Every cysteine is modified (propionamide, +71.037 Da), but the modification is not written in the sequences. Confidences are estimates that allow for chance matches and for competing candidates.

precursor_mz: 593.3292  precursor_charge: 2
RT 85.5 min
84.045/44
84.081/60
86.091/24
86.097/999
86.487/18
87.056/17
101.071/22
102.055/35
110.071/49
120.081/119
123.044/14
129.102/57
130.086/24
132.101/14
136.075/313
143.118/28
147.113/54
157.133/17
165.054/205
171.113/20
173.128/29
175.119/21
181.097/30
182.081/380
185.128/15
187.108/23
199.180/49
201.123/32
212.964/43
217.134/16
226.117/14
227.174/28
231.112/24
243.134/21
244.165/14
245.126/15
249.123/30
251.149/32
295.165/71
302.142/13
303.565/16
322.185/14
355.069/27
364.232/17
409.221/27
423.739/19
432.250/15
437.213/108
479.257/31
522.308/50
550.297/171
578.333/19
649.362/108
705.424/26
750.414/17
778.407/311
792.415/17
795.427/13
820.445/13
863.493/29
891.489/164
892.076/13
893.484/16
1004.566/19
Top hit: ADIHLVELLY (confidence 99%)
Modifications: none
Monoisotopic mass: 1184.6441 Da
Termini: one end was not made by the enzyme
Residues the ladder does not order: A1-H4
Annotated peaks:
84.05  imm. E-H2O
86.10  imm. L/I
102.06  imm. E
110.07  imm. H
136.08  imm. Y
182.08  y1
199.18  internal LL-CO
227.17  internal LL
243.13  internal EL
251.15  internal IH
295.17  y2
364.23  internal IHL
409.22  a4
437.21  b4
479.26  internal DIHL
550.30  b5
649.36  b6
750.41  a7
778.41  b7
863.49  a8
891.49  b8
1004.57  b9

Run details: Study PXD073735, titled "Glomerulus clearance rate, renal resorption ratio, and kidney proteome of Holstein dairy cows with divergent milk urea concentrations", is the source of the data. The sample was sourced from Bos taurus. Experimental condition: strain: German Holstein; material: kidney cortex and medulla; medium: total mixed ration, 15% crude protein. Digestion enzyme: trypsin. Data acquired on Q Exactive HF.